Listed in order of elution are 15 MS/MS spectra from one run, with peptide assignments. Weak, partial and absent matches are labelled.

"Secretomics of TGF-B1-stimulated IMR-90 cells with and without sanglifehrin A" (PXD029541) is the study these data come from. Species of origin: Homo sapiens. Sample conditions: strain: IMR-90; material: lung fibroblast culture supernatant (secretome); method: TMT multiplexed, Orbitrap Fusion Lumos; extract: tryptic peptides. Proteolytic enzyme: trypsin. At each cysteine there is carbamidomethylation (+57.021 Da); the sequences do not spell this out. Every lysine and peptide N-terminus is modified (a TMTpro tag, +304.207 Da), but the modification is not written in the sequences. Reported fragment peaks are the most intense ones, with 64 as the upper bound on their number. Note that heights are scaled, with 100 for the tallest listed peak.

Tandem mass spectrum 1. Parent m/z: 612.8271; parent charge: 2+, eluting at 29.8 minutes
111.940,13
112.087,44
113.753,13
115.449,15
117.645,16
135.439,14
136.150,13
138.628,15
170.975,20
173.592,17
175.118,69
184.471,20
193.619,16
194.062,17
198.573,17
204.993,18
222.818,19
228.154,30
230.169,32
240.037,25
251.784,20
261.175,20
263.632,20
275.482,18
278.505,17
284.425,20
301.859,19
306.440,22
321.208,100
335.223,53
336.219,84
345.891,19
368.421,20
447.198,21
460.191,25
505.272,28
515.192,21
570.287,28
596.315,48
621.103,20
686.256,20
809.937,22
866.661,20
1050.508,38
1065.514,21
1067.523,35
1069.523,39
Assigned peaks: nothing assigned
Candidate sequences: no reliable match

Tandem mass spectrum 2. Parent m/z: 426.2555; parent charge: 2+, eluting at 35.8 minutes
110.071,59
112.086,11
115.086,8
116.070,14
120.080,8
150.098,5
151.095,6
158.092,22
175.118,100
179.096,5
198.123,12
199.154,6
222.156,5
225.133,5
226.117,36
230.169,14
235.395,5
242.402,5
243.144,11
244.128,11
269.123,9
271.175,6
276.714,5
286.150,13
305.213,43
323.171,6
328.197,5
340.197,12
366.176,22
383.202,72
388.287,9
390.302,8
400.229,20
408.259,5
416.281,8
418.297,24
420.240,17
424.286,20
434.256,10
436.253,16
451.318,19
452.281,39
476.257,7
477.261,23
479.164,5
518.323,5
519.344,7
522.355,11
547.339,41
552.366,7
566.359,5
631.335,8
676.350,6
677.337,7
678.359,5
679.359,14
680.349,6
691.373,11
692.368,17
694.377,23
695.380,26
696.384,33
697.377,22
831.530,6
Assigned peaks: nothing assigned
Candidate sequences: unidentified

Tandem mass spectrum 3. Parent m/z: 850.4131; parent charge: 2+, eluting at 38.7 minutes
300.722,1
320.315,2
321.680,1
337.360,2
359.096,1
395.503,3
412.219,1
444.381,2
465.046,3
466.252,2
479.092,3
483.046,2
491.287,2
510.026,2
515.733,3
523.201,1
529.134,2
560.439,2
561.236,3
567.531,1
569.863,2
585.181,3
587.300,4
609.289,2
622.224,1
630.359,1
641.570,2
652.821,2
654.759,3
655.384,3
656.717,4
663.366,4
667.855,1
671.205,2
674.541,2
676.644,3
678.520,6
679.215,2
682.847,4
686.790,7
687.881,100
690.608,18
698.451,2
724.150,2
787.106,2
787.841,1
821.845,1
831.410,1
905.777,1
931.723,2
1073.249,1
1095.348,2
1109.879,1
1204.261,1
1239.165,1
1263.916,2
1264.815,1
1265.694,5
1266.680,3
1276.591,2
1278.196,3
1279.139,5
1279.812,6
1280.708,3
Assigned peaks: nothing assigned
Candidate sequences: none found

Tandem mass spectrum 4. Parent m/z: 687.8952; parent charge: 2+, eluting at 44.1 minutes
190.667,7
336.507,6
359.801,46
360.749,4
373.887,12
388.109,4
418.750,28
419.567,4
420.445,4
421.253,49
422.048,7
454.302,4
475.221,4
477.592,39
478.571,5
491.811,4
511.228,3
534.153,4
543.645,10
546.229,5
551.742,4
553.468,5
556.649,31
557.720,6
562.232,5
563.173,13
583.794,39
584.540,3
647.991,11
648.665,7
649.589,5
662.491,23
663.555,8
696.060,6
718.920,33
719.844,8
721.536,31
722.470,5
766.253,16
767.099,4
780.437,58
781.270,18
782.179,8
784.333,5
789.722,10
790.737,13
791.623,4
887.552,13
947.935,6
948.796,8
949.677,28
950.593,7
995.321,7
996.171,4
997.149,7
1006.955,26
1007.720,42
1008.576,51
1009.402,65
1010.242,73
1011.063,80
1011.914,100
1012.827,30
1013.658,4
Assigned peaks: nothing assigned
Candidate sequences: unassigned

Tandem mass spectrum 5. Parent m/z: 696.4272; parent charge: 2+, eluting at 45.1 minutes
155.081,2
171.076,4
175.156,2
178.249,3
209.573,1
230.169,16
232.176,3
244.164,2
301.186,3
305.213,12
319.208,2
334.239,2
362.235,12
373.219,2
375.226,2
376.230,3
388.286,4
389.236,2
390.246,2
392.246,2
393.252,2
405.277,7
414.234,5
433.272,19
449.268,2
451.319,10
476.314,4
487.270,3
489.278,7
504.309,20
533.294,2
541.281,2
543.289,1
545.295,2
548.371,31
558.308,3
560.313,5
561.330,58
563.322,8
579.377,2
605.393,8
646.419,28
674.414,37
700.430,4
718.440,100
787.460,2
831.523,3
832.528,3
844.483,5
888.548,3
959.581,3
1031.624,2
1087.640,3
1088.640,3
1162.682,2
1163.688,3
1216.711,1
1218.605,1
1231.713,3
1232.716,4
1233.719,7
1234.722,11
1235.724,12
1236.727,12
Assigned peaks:
ion	m/z
y1	451.319
y2	548.371
y3	605.393
y7	959.581
b1	362.235
b2	433.272
b6	787.460
b7	844.483
a1	334.239
a2	405.277
intact tag	305.213
Candidate sequences:
1. GAPGVTGPK: 0.60
2. anything else: 0.40

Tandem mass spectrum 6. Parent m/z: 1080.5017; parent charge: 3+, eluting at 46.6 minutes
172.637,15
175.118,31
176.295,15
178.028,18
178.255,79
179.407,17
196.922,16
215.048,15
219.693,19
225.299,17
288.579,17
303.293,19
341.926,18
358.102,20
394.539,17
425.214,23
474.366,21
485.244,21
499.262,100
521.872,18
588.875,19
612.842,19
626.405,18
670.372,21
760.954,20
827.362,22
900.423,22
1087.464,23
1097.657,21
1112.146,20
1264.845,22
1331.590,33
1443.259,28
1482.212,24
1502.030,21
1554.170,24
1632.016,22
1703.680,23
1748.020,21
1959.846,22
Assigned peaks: nothing assigned
Candidate sequences: unknown

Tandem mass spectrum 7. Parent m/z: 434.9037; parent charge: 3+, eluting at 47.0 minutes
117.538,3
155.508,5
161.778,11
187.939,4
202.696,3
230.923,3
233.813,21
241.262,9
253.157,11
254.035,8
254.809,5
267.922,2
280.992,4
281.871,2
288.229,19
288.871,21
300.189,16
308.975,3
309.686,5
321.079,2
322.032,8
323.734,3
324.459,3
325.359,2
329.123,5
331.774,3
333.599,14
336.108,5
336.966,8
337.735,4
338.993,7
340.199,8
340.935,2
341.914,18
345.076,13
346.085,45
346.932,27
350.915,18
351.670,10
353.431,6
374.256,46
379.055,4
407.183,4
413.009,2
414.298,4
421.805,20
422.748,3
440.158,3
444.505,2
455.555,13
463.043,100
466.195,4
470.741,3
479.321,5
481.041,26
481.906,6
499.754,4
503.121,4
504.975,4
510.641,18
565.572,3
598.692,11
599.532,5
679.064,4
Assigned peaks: nothing assigned
Candidate sequences: no confident match

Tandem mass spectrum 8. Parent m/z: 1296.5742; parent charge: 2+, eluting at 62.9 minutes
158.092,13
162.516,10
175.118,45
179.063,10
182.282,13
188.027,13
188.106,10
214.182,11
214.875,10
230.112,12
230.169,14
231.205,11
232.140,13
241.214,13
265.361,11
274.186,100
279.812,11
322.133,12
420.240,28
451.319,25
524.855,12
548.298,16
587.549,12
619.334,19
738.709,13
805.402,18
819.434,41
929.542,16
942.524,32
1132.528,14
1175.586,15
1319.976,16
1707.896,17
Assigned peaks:
ion	m/z
y1	175.118
y2	274.186
y7	819.434
b1	420.240
b2	548.298
b3	619.334
b5	805.402
y1-17	158.092
Candidate sequences:
1. DQAGEYECSAENDVSFPDVR: 0.90

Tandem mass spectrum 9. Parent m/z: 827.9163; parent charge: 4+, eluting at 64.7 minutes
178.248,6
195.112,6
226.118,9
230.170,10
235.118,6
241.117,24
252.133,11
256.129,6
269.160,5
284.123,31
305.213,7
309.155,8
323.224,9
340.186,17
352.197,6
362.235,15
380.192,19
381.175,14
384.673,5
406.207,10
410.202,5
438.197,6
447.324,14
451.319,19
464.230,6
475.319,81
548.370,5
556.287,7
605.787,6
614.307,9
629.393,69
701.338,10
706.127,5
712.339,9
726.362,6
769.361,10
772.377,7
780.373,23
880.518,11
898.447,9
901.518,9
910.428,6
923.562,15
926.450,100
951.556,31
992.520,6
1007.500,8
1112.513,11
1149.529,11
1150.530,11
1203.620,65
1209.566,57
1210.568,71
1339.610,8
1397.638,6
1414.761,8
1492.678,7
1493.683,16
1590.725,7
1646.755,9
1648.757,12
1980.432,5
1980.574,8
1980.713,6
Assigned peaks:
ion	m/z
y6	614.307
y7	701.338
y8	772.377
y10	926.450
y12	1112.513
y13	1209.566
y16	1492.678
y18	1646.755
b1	362.235
b2	475.319
b4	629.393
b7	880.518
b8	951.556
a2	447.324
a8	923.562
internal PP	195.112
internal PQ	226.118
internal PGP	252.133
internal PGE	284.123
internal GPPG	309.155
internal PGPQ	380.192
internal PPGE	381.175
internal PGPPG	406.207
internal PGEPG	438.197
intact tag	305.213
y13 iso1	1210.568
Candidate sequences:
1. GLPGPPGAPGPQGFQGPPGEPGEPGASGPMGPR: 0.90

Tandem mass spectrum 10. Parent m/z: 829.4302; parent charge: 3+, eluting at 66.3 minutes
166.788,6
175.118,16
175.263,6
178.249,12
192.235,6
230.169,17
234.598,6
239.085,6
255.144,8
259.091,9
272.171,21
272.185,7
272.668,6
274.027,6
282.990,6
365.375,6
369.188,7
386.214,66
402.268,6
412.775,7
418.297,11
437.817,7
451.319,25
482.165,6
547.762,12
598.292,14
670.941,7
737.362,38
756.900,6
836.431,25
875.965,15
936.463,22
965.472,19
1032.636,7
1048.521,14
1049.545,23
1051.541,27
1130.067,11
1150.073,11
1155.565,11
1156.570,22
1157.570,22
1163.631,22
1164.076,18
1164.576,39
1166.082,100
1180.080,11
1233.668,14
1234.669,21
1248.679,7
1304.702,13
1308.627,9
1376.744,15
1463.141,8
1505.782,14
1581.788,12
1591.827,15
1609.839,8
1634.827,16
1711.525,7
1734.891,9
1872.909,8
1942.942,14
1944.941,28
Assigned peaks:
ion	m/z
y1	175.118
y2	272.171
y3	386.214
y5	598.292
b4	737.362
b5	836.431
b6	965.472
y2-17	255.144
y3-17	369.188
y8-17	936.463
y9-17	1049.545
y11-17	1233.668
y12-17	1304.702
y11-17 iso1	1234.669
Candidate sequences:
1. SESEVEEAAAIIAQRPDNPR: 0.90

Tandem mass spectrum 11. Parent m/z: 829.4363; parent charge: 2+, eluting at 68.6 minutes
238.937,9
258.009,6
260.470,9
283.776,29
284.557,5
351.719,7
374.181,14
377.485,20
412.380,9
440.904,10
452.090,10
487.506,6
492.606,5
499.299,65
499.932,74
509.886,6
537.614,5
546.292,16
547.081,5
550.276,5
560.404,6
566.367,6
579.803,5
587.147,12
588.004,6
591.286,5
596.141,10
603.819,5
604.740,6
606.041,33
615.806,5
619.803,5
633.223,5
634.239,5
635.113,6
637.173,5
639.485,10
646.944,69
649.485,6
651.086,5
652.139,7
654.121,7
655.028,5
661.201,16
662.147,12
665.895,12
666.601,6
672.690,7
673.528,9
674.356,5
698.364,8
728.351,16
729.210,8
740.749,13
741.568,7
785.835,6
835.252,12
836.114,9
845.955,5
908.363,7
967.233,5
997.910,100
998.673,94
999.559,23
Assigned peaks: nothing assigned
Candidate sequences: none found

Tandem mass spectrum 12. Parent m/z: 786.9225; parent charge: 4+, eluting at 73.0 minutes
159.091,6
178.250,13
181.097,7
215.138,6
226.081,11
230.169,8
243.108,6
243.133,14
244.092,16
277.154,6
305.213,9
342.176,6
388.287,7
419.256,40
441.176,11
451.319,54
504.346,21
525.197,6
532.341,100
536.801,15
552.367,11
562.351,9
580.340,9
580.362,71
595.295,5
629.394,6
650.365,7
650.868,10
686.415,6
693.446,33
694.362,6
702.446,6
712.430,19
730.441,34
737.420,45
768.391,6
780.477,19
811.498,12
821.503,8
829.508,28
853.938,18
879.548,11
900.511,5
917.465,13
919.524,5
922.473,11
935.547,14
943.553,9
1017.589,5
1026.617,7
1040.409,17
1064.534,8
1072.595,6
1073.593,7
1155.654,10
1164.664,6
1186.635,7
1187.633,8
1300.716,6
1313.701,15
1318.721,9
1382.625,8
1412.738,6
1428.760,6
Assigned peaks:
ion	m/z
y1	451.319
y2	580.362
y3	693.446
y4	821.503
y5	935.547
b1	419.256
b2	532.341
b3	629.394
b4	730.441
b5	829.508
b6	943.553
b7	1072.595
b8	1186.635
b10	1428.760
y2-18	562.351
y6-17	1017.589
b4-18	712.430
b5-18	811.498
a2	504.346
a4	702.446
internal LE-28	215.138
internal NE-18	226.081
internal NQ	243.108
internal LE	243.133
internal NE	244.092
internal YL	277.154
internal VNQ	342.176
internal NYY	441.176
intact tag	305.213
b7 iso1	1073.593
b8 iso1	1187.633
Candidate sequences:
1. NIPTVNENLENYYLEVNQLEK: 0.99

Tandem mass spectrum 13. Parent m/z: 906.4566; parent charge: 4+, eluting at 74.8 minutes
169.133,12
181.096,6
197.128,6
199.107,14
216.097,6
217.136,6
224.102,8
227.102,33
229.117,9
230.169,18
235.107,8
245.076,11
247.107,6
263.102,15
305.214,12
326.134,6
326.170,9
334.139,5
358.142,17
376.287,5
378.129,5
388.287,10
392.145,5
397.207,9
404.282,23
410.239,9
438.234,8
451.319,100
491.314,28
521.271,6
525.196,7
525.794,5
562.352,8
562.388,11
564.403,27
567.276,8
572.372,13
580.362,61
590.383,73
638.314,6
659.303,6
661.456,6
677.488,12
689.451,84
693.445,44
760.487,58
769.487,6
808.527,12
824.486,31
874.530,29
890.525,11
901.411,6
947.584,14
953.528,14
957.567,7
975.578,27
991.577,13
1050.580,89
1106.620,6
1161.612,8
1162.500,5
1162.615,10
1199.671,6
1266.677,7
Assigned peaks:
ion	m/z
y1	451.319
y2	580.362
y3	693.445
y4	824.486
y5	953.528
y6	1050.580
y6^2+	525.794
b1	404.282
b2	491.314
b3	590.383
b4	689.451
b5	760.487
b6	874.530
b7	975.578
y2-18	562.352
y7-17	1161.612
b3-18	572.372
b7-18	957.567
a1	376.287
a3	562.388
a4	661.456
a7	947.584
internal TP-18	181.096
internal TP	199.107
internal NT	216.097
internal PE	227.102
internal VE	229.117
internal FD-28	235.107
internal DE	245.076
internal FD	263.102
internal AFD	334.139
internal PEM	358.142
internal DFD	378.129
internal FDE	392.145
internal FDFD	525.196
intact tag	305.214
y7-17 iso1	1162.615
Candidate sequences:
1. VSVVANTPSGP[+15.9949]VEAFDFDEYQPEMLEK: 0.60
2. VSVVANTP[+15.9949]SGPVEAFDFDEYQPEMLEK: 0.40

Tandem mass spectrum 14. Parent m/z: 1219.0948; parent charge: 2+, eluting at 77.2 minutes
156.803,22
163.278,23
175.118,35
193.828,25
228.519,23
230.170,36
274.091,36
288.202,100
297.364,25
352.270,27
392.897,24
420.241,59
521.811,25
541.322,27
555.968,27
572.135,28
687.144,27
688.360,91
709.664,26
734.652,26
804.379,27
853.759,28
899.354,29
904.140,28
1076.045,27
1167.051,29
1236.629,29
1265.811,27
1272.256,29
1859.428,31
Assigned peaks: nothing assigned
Candidate sequences: unidentified

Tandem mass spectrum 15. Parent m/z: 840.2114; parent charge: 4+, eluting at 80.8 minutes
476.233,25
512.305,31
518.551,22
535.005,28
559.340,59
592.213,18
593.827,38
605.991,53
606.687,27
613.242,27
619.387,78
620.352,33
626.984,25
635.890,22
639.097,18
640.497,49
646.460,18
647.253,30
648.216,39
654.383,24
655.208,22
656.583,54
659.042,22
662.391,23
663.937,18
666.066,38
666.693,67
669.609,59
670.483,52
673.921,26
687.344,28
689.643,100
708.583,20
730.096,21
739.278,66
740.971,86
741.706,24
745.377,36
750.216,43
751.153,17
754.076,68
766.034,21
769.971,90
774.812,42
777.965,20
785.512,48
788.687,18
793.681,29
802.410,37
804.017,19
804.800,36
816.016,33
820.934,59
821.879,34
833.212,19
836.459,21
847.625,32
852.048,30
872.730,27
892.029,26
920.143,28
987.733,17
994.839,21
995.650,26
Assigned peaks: nothing assigned
Candidate sequences: no peptide assigned